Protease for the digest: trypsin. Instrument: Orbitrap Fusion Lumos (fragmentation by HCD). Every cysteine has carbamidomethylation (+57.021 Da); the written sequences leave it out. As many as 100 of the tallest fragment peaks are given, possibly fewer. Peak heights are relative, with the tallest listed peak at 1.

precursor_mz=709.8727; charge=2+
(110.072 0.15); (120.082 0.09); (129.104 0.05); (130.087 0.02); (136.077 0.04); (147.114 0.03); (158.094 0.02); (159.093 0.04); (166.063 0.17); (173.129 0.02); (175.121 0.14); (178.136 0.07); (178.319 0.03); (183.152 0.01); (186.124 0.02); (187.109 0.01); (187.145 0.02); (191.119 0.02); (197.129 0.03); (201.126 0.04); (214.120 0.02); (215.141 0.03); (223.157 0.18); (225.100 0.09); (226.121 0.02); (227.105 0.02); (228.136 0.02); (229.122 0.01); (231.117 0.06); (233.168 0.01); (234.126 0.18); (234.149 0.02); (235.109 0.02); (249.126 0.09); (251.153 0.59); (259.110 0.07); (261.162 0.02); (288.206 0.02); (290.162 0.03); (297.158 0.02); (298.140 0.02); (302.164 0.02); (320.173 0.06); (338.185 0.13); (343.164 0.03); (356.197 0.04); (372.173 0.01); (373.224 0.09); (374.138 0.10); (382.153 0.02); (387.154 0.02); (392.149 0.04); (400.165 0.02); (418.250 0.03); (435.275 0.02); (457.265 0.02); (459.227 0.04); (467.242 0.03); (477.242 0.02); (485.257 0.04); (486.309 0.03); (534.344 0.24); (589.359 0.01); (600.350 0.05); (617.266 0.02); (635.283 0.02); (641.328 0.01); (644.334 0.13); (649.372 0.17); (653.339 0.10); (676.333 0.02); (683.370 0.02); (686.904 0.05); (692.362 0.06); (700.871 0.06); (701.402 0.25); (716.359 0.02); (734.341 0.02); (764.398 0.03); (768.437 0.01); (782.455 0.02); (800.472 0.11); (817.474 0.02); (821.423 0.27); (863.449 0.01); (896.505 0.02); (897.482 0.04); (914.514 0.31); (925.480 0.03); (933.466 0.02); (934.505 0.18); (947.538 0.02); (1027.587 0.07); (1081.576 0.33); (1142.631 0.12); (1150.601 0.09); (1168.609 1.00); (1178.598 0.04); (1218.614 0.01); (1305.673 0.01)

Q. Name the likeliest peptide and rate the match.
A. EFDINVTNLPTR
Chance of being right: 99%

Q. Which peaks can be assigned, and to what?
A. y1 175.121, y3 373.224, y4 486.309, y5 600.350, y6 701.402, y7 800.472, y8 914.514, y10 1142.631, b3 392.149, y1-NH3 158.094, y3-NH3 356.197, y7-H2O 782.455, y8-H2O 896.505, y8-NH3 897.482, b2-H2O 259.110, b3-H2O 374.138, a2 249.126, precursor-H2O^2 700.871, int DIN 343.164, imm F 120.082

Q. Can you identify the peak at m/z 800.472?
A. m/z 800.472 represents y7, namely the last 7 residues (VTNLPTR), charge 1+.

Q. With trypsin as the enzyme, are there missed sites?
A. Count: 0.

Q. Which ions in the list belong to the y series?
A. y1, y3, y4, y5, y6, y7, y8 and y10.

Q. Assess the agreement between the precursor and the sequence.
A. With a calculated m/z of 709.8673, the error comes to +7.5 ppm.